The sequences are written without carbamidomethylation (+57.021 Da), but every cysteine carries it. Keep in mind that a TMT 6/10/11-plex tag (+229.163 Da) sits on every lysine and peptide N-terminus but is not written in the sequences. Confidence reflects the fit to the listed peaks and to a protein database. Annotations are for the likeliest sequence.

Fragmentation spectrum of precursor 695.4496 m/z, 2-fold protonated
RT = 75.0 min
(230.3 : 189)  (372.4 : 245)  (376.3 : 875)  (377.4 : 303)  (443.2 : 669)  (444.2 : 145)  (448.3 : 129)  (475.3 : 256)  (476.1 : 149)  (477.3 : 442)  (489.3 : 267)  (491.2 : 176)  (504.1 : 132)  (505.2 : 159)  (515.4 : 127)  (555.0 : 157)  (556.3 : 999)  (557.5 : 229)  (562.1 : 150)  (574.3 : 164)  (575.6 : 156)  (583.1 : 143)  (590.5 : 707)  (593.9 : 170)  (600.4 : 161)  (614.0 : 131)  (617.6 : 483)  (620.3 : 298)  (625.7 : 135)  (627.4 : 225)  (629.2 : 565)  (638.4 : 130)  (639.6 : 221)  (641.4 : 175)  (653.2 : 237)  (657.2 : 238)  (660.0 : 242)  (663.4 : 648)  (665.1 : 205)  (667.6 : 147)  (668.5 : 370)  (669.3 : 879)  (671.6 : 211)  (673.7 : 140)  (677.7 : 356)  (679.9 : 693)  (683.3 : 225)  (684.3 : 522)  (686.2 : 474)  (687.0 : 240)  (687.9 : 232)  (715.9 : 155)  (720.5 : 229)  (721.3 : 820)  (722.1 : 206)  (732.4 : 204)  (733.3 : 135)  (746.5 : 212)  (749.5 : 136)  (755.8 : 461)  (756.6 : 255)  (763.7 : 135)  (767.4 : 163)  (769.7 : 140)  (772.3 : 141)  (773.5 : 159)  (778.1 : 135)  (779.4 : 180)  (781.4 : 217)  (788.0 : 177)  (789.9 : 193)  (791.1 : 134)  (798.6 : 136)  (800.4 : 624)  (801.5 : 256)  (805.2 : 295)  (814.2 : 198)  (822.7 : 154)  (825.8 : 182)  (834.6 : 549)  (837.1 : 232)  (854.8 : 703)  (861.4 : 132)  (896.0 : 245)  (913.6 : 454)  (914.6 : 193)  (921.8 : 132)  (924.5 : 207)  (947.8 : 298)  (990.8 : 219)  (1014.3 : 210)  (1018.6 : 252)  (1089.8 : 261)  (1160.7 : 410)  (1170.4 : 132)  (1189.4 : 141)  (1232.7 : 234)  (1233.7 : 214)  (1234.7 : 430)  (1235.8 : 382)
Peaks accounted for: 376.3 -> y1, 477.3 -> y2, 590.5 -> y3, 721.3 -> y4, 834.6 -> y5, 947.8 -> y6, 1018.6 -> y7, 1089.8 -> y8, 372.4 -> b2, 443.2 -> b3, 556.3 -> b4, 669.3 -> b5, 800.4 -> b6, 913.6 -> b7, 686.2 -> precursor-H2O++, 377.4 -> y1 13C, 444.2 -> b3 13C, 557.5 -> b4 13C, 722.1 -> y4 13C, 801.5 -> b6 13C, 914.6 -> b7 13C
Top candidate: AAALLMLTK, 99%
Mods: only the fixed ones
Chemical formula: C58[13C]8H118N12[15N]2O15S
Backbone bonds with an ion: 8 of 8
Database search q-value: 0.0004
From protein: Cyclin-D1-binding protein 1 (CCNDBP1, O95273)
Protein's organism: Homo sapiens
Measured neutral mass: 1388.885 Da
Stretches of unproven order: none

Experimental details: The sample was obtained from Homo sapiens. Sample details: material: cells (streptavidin-enriched proximity-labeled proteins); genotype: doxycycline-inducible AT1R-APEX overexpression; extract: biotin-streptavidin enrichment; method: TMT multiplexed labeling, Orbitrap. Proteins were proteolysed with trypsin. The technique used to fragment the peptides was CID. Fragments were measured at unit resolution, so match them within 0.5 m/z.